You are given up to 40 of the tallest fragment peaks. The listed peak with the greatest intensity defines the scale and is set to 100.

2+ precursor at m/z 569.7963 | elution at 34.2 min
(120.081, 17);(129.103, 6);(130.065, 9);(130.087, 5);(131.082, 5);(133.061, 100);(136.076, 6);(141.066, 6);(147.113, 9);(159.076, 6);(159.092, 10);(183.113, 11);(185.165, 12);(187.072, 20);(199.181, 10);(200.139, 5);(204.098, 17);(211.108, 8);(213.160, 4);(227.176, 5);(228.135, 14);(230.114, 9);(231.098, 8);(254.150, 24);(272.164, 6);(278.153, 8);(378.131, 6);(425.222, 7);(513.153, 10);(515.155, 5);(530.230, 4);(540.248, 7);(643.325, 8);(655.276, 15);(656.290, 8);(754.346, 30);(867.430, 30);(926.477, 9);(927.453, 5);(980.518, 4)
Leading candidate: GTILVDDFMK
Assignment confidence: very high, 99%
Elemental formula: C51H83N11O16S
Theoretical neutral mass: 1137.5740 Da
Precursor error: +3.6 ppm
Intensity explained: 39%
Cleavages seen: 8 of 9
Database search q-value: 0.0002
Precursor neutral mass: 1137.578 Da
Peak assignments: 754.346 is y6; 867.430 is y7; 254.150 is b3-H2O; 120.081 is imm(F); 655.276 is y5; 147.113 is y1; 278.153 is y2; 425.222 is y3; 540.248 is y4; 159.076 is b2; 141.066 is b2-H2O; 129.103 is y1-H2O; 272.164 is b3; 378.131 is internal DDF; 130.087 is y1-NH3; 131.082 is a2; 980.518 is y8

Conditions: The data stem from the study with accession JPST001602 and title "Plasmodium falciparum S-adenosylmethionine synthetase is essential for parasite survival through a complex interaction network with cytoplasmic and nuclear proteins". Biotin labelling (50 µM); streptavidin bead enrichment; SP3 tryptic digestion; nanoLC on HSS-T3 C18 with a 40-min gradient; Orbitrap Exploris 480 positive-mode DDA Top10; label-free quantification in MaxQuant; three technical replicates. Conditions of this sample: organism: Plasmodium falciparum; strain: NF54; extract: streptavidin pull-down of biotinylated proteins; method: nanoLC-MS/MS Orbitrap Exploris 480 DDA positive mode. Protein digestion was performed with trypsin. MS2 fragmentation method: HCD.